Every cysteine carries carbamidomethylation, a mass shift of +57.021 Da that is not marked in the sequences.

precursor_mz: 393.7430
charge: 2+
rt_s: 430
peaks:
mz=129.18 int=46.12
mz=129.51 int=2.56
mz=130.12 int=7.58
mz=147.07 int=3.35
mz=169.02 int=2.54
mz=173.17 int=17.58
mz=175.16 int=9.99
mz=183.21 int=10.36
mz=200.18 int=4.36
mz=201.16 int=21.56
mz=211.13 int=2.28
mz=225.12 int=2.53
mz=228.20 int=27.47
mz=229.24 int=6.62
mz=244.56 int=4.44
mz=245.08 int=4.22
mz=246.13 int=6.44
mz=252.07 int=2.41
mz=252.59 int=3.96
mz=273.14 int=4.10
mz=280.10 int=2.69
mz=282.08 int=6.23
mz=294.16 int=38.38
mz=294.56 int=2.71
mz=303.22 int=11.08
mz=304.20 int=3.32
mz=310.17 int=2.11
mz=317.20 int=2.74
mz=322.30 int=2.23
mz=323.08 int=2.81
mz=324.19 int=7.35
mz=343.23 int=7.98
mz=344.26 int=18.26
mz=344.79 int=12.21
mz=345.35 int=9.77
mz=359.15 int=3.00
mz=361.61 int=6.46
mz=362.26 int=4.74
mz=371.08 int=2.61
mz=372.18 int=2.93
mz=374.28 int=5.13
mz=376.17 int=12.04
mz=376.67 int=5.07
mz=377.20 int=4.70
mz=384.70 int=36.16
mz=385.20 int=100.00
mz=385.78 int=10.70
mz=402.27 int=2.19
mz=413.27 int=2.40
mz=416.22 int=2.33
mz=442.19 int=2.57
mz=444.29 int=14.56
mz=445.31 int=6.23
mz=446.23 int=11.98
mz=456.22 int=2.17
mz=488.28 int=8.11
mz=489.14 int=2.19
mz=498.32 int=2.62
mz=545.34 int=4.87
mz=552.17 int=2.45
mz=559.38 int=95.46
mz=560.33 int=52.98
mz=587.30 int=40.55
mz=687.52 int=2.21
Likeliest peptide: VKDVVAR, probability 0.99
Explained intensity: 38%
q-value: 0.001
Protein match: Rab GDP dissociation inhibitor (AB1Y20_017789, A0AB34JPE9)
Taxon: Prymnesium parvum
Precursor neutral mass: 785.471 Da
Order not shown by the fragments: none
Explained peaks: y1 +R at 175.16 | y2 +A at 246.13 | y4 +VV at 444.29 | y5 +D at 559.38 | y6 +K at 687.52 | y6^2+ at 344.26 | b2 +VK at 228.20 | b3 +D at 343.23 | b4 +V at 442.19 | b2-NH3 at 211.13 | a2 at 200.18 | precursor-H2O^2+ at 385.20

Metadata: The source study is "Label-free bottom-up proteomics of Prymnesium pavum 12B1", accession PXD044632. Derived from Prymnesium parvum. Sample details: strain: 12B1; material: lyophilized cell pellet; extract: tryptic peptides (urea/SDS lysate). Protease: trypsin. MS instrument: Orbitrap Fusion | fragmentation: CID. Fragments were measured at unit resolution, so match them within 0.5 m/z.